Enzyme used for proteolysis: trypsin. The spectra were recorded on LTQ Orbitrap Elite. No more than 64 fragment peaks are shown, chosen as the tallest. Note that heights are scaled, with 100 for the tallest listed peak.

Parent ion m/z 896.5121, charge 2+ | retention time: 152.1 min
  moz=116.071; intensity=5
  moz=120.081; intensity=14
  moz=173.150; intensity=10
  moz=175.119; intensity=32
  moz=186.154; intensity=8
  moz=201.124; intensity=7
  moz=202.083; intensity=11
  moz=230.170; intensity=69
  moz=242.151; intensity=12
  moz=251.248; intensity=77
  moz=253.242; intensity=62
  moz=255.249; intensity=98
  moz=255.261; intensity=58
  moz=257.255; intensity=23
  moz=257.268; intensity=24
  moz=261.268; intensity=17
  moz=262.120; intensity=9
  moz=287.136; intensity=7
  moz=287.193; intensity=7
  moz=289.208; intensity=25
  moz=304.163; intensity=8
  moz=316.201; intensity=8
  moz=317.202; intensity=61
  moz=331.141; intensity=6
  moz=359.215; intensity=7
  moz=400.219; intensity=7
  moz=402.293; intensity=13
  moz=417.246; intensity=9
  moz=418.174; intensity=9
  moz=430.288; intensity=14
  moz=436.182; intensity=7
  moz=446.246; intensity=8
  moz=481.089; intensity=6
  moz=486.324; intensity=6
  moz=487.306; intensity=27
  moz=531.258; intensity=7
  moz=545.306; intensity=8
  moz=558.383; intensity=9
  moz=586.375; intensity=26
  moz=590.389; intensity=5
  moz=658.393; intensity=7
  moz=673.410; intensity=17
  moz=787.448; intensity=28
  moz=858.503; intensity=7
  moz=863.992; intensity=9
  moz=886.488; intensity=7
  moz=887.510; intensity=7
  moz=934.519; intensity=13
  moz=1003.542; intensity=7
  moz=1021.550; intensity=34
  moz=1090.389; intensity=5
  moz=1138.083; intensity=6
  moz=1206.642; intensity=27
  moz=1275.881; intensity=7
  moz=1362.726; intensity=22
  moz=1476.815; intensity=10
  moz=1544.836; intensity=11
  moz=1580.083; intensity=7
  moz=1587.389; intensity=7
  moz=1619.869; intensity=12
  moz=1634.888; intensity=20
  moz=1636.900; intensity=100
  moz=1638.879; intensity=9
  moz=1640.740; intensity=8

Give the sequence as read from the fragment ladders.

In neutral form, the 2+ precursor at m/z 896.5121 has a mass of 1791.010 Da.

y series, read from the C-terminus, starting from water plus a proton (19.018):
y1 175.119: +156.101 = R
y2 304.163: +129.044 = E
y3 417.246: +113.083 = L/I
y4 545.306: +128.060 = Q
y5 658.393: +113.087 = L/I
y7 858.503: +200.110 = tentatively L/I + S, or T + V, order unknown
y 1206.642: +348.139 = unidentified residues
y 1362.726: +156.084 = tentatively R, or G + V, order unknown
Subtracting the last y ion from MH+: 429.29 = tentatively L/I + S, or T + V, after taking off the terminal +229.16, order unknown

With a proton (1.007) as the starting point, the b ladder from the N-terminus reads:
b1 317.202: +316.195 = S with the terminal +229.16
b2 430.288: +113.086 = L/I
b3 487.306: +57.018 = G
b4 586.375: +99.069 = V
b5 673.410: +87.035 = S
b6 787.448: +114.038 = N
b7 934.519: +147.071 = F
b8 1021.550: +87.031 = S

Between the cleavages of b 1021.550 and y 658.393, by the precursor mass: 113.08 = L/I

Assigned peptide [TMT6plex]-SIGVSNFSILQLER, theoretical mass 1791.009 Da. These steps cannot tell L from I.

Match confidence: 99%
Matched peaks:
ion	m/z
imm(F)	120.08
y1	175.12
cleaved tag	230.17
y2-NH3	287.14
a1	289.21
y2	304.16
b1	317.20
y3-NH3	400.22
a2	402.29
y3	417.25
b2	430.29
int. SNFS	436.18
b3	487.31
y4	545.31
a4	558.38
b4	586.38
y5	658.39
b5	673.41
b6	787.45
y7	858.50
parent-H2O++	887.51
b7	934.52
b8-H2O	1003.54
b8	1021.55
y10	1206.64
y12	1362.73